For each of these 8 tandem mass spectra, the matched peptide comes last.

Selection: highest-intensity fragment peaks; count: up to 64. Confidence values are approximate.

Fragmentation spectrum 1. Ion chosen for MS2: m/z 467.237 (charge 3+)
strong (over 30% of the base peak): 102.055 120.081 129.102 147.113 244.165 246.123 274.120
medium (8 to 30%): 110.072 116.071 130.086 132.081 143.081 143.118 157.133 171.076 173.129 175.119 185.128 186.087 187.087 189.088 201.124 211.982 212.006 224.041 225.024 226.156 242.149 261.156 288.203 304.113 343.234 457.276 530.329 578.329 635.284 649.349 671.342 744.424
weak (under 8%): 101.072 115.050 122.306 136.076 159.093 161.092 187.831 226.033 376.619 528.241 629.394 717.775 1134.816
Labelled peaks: y1 +K (147.113), y2 +P (244.165), y3 +V (343.234), y4 +N (457.276), b2 +SW (274.120), y1-H2O (129.102), y1-NH3 (130.086), y2-H2O (226.156), a2 (246.123), Imm-Q (101.072), Imm-E (102.055), Imm-W (159.093)
Top hit: SWLQNENANVPK
ID confidence: highly likely
Alternatives: none
Theoretical neutral mass: 1398.6892 Da
Bond coverage: 5 of 11
Order not shown by the fragments: S1-W2, L3-A8

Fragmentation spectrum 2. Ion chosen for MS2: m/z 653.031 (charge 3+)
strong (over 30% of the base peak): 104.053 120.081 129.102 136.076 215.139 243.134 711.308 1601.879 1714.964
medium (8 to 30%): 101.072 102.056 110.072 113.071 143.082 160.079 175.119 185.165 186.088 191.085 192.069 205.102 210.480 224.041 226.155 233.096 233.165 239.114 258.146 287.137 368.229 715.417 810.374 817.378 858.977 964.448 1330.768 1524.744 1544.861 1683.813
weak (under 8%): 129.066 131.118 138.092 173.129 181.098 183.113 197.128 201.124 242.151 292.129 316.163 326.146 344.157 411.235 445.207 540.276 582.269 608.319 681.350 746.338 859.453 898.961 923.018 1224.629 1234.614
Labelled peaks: y1 +R (175.119), y11 (1330.768), y12++ +V (715.417), y13 +D (1544.861), y14 +G (1601.879), y15 +I (1714.964), b2 +LE (243.134), a2 (215.139), Imm-E (102.056), Imm-F (120.081)
Top hit: LEIGDVAFITENRKPVR
ID confidence: highly likely
Alternatives: none
Theoretical neutral mass: 1956.0793 Da
Bond coverage: 6 of 16
Order not shown by the fragments: L1-E2, A7-V16

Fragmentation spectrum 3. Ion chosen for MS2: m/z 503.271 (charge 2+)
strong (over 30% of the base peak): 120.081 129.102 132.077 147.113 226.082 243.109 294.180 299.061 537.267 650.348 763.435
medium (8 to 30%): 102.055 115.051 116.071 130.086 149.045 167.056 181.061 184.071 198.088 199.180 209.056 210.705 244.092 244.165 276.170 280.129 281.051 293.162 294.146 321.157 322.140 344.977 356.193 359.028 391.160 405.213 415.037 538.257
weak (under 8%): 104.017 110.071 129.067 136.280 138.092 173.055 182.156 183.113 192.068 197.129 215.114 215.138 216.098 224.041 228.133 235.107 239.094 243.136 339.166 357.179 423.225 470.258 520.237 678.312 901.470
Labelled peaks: y1 +K (147.113), y2 +F (294.180), y3 +E (423.225), y4 +N (537.267), y5 +I (650.348), y6 +L (763.435), b2 +NQ (243.109), b3 +L (356.193), y1-H2O (129.102), y1-NH3 (130.086), y2-H2O (276.170), y3-H2O (405.213), y4-NH3 (520.237), b2-NH3 (226.082), b3-NH3 (339.166), a2 (215.114), NE-CO internal (216.098), IN internal (228.133), NE internal (244.092), INE internal (357.179), NEF internal (391.160), LINE internal (470.258), Imm-E (102.055), Imm-F (120.081)
Top hit: NQLINEFK
ID confidence: almost certain
Alternatives: none
Theoretical neutral mass: 1004.5291 Da
Bond coverage: 6 of 7
Order not shown by the fragments: N1-Q2

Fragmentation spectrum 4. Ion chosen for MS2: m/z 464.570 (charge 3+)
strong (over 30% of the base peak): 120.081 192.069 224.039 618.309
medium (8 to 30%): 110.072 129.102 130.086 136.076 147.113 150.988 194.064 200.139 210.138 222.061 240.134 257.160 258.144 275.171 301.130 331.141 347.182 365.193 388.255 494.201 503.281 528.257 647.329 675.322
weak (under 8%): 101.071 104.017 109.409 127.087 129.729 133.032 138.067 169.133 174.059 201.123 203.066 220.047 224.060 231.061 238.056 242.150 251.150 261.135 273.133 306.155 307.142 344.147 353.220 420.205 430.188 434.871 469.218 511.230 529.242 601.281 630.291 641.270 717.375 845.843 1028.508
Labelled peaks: y1 +K (147.113), y2 +Q (275.171), y3 +L (388.255), y4 +D (503.281), y5 +D (618.309), y6 +V (717.375), b3 +NLH (365.193), b4 +Y (528.257), b5 +F (675.322), y1-H2O (129.102), y1-NH3 (130.086), y2-H2O (257.160), y2-NH3 (258.144), y5-NH3 (601.281), b3-H2O (347.182), b4-NH3 (511.230), a2 (200.139), a5 (647.329), DD-CO internal (203.066), DD internal (231.061), LQ internal (242.150), LH internal (251.150), HY-CO internal (273.133), HY internal (301.130), DDL internal (344.147), Imm-Q (101.071), Imm-H (110.072), Imm-F (120.081), Imm-Y (136.076)
Top hit: NLHYFVDDLQK
ID confidence: almost certain
Alternatives: none
Theoretical neutral mass: 1390.6881 Da
Bond coverage: 8 of 10
Order not shown by the fragments: N1-H3

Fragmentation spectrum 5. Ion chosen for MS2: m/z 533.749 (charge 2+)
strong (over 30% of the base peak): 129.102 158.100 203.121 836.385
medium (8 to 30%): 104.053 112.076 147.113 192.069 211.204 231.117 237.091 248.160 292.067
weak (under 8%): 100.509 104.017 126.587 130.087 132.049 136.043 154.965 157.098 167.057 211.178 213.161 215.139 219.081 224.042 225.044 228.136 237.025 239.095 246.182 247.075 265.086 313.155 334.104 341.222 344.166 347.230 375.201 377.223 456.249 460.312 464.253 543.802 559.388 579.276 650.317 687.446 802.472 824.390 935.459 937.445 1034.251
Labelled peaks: y1 +K (147.113), y8 (935.459), b2 +MD (247.075), y1-H2O (129.102), y1-NH3 (130.087), a2 (219.081), Imm-M (104.053)
Top hit: MDIM(+15.99)LNGEK
ID confidence: highly likely
Alternatives: none
Theoretical neutral mass: 1065.4835 Da
Bond coverage: 3 of 8
Order not shown by the fragments: I3-E8

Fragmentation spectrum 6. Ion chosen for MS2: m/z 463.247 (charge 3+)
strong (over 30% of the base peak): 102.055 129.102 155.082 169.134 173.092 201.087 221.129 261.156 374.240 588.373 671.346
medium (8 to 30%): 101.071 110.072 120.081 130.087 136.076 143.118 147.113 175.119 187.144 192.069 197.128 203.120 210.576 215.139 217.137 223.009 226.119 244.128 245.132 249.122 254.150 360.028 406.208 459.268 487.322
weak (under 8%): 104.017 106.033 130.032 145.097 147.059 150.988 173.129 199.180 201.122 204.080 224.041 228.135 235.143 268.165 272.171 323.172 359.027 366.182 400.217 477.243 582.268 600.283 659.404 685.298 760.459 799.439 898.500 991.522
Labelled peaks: y1 +K (147.113), y2 +N (261.156), y3 +L (374.240), y4 +I (487.322), y5 +T (588.373), y6 +A (659.404), y7 +T (760.459), y9 +GC[+71.0371] (991.522), b2 +AE (201.087), y1-H2O (129.102), y1-NH3 (130.087), y2-NH3 (244.128), a2 (173.092), PVG internal (254.150), PVGC[+71.0371]TA internal (600.283), Imm-E (102.055)
Top hit: AEPVGC[+71.0371]TATILNK
ID confidence: highly likely
Alternatives: none

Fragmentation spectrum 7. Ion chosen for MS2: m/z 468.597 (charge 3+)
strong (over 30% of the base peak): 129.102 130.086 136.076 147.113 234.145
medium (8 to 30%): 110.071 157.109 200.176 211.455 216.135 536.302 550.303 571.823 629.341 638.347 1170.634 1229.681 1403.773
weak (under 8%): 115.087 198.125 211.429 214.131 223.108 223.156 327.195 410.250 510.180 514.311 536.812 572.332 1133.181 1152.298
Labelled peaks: y1 +K (147.113), y2 +S (234.145), b2 +RG (214.131), b4 +PV (410.250), b6++ +SR (327.195), b10++ (550.303), b11 +A (1170.634), b12++ +S (629.341), y1-H2O (129.102), y1-NH3 (130.086), y2-H2O (216.135), p (1403.773), Imm-Y (136.076)
Top hit: RGPVSRPVSYASK
ID confidence: almost certain
Alternatives: none
Theoretical neutral mass: 1402.7681 Da
Bond coverage: 6 of 12
Order not shown by the fragments: R1-G2, P3-V4, S5-R6, P7-Y10

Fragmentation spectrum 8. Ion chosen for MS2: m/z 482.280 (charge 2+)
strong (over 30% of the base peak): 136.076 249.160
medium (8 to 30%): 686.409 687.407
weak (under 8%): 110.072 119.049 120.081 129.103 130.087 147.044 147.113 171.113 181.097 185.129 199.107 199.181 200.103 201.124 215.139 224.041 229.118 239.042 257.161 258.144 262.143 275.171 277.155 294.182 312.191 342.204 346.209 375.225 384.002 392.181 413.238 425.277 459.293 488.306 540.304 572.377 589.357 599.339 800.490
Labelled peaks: y1 +K (147.113), y2 +Q (275.171), y3 +A (346.209), y4 +L (459.293), y5 +L (572.377), y6 +D (687.407), y7 +L (800.490), b2 +YL (277.155), b3 +D (392.181), y1-H2O (129.103), y1-NH3 (130.087), y2-H2O (257.161), y2-NH3 (258.144), a2 (249.160), LA internal (185.129), AQ internal (200.103), LD-CO internal (201.124), LD internal (229.118), LDL internal (342.204), DLLA internal (413.238), Imm-Y (136.076)
Top hit: YLDLLAQK
ID confidence: almost certain
Alternatives: none
Theoretical neutral mass: 962.5437 Da
Bond coverage: 7 of 7
Order not shown by the fragments: none

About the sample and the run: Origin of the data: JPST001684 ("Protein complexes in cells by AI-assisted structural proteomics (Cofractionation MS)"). Taxonomy: Bacillus subtilis subsp. subtilis str. 168. For digestion, trypsin was used. Data acquired on Q Exactive.